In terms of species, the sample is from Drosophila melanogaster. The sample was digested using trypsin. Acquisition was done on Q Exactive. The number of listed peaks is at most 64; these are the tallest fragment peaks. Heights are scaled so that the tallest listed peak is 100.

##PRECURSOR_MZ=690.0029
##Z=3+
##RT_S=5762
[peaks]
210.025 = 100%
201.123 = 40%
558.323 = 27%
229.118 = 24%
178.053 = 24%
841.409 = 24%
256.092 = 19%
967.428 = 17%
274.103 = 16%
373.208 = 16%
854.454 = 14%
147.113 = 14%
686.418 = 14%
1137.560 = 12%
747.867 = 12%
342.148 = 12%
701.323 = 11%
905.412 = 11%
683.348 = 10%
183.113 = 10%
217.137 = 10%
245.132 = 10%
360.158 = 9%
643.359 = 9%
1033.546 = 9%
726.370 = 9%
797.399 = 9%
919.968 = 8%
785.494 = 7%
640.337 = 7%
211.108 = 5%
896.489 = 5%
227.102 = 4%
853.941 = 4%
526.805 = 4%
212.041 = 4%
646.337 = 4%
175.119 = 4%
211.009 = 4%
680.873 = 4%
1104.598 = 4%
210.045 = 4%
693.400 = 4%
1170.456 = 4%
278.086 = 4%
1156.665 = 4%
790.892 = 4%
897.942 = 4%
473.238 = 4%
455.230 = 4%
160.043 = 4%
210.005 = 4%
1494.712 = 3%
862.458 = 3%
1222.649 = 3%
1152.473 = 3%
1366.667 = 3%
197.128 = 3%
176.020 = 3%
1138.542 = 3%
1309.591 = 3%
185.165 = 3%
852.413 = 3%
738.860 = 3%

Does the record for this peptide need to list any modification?
Nope.

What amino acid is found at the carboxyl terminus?
Residue: lysine (K).

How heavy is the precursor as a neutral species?
The m/z less the proton mass (1.00728), all multiplied by 3, is 2066.987 Da.

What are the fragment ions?
147.113 y(1) +K, 373.208 y(3) +PE, 646.337 y(6) +TTA, 896.489 y(8) +HL, 1033.546 y(9) +H, 1104.598 y(10) +A, 726.370 y(13)++ +AFE, 790.892 y(14)++ +E, 841.409 y(15)++ +T, 897.942 y(16)++ +I, 274.103 b(3) +GTD, 1309.591 b(12), 256.092 b(3)-H2O

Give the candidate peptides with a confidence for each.
  GTDITEAFEAHHLTTAPEK - almost certain

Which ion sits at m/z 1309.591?
The signal at m/z 1309.591 is annotated b(12): the first 12 residues (GTDITEAFEAHH), charge 1+.